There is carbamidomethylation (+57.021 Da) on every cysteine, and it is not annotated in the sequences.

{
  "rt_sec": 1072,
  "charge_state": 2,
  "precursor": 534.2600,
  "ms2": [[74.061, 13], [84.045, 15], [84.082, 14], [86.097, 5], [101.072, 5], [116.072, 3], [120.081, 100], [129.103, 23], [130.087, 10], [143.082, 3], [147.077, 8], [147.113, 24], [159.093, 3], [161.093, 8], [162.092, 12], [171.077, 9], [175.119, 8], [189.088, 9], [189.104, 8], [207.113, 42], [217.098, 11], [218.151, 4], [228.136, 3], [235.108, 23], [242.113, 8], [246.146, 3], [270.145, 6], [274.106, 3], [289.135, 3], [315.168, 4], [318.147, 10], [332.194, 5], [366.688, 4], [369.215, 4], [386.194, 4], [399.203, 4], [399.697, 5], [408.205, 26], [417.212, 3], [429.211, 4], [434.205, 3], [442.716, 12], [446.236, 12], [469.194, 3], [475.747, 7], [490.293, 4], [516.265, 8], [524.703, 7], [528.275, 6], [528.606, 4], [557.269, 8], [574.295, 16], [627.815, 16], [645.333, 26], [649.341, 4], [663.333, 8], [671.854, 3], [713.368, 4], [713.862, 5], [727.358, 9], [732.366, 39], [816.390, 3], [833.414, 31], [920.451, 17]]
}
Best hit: FSTSAQNNAK - very high
Modified residues: none
Chemical formula: C44H70N14O17
Precursor error: +1.0 ppm
Share of listed intensity explained: 72%
Protein match: Malate dehydrogenase, mitochondrial (Mdh2, P08249)
Location: 17-26
Termini: one end was not made by the enzyme
Order taken from the database: none
Matched peaks: {"74.06": "immonium T", "84.05": "immonium Q-17", "84.08": "immonium K-17", "101.07": "immonium Q", "120.08": "immonium F", "129.10": "y1-18", "130.09": "y1-17", "147.11": "y1", "161.09": "int. ST-28", "171.08": "int. ST-18", "189.09": "int. ST", "207.11": "a2", "217.10": "b2-18", "218.15": "y2", "235.11": "b2", "315.17": "y3-17", "318.15": "b3-18", "332.19": "y3", "366.69": "y7^2", "408.21": "y8-18^2", "417.21": "y8^2", "429.21": "y4-17", "446.24": "y4", "557.27": "y5-17", "574.30": "y5", "645.33": "y6", "732.37": "y7", "816.39": "y8-17", "833.41": "y8", "920.45": "y9"}

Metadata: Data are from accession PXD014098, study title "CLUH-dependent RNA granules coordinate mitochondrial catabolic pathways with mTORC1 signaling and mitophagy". This sample is of Mus musculus origin. Conditions of this sample: material: primary hepatocytes; genotype: liver-specific Cluh knockout. Enzyme: trypsin. Fragmentation was carried out by HCD, with Q Exactive as the instrument.